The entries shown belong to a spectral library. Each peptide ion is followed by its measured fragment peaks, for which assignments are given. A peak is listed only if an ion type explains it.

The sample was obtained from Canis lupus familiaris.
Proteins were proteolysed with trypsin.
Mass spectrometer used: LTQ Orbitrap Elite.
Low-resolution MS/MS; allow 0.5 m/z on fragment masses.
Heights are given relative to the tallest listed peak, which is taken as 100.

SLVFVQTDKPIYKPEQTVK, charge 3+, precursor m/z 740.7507
-----
(300.18,27) b3
(528.34,14) b5-H2O
(546.37,20) b5
(641.41,48) y16+++
(666.16,46) y11++
(674.34,80) b6 or y17+++
(683.39,18) y6-H2O
(701.43,16) y6
(723.56,39) y12++
(773.96,21) y13++
(829.63,58) y7
(838.19,39) y14++
(887.78,72) y15++
(961.20,100) y16++
(988.07,18) b17++
(1010.86,43) y17++
(1018.59,15) b9
-----
Confidence in the match: high, 99%

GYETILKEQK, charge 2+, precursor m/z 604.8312
-----
(193.04,29) a2
(221.09,15) b2
(322.15,19) a3
(350.09,16) b3
(386.17,25) y3-H2O
(404.24,20) y3
(433.24,16) b4-H2O
(485.97,22) y8-H2O++
(494.92,20) y8++
(532.35,44) y4
(595.80,67) precursor-H2O++
(645.39,100) y5
(646.38,21) y5 M+1
(677.27,22) b6
(758.55,45) y6
(759.52,14) y6 M+1
(859.60,73) y7
(860.54,16) y7 M+1
(934.57,64) b8
(935.54,19) b8 M+1
(988.67,24) y8
(1062.58,15) b9
(1063.53,12) b9 M+1
-----
Confidence in the match: high, 99%

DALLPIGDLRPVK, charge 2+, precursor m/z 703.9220
-----
(272.10,6) a3
(300.15,16) b3
(413.17,6) b4
(497.80,25) y9++
(554.35,8) y10++
(610.88,5) y11++
(612.45,19) y5
(613.40,4) y5 M+1
(646.56,13) y12++
(694.90,11) precursor-H2O++
(784.46,13) y7
(879.55,5) y8-H2O
(994.61,100) y9
(995.62,14) y9 M+1
(1064.54,4) b10
(1107.77,5) y10
-----
Confidence in the match: high, 99%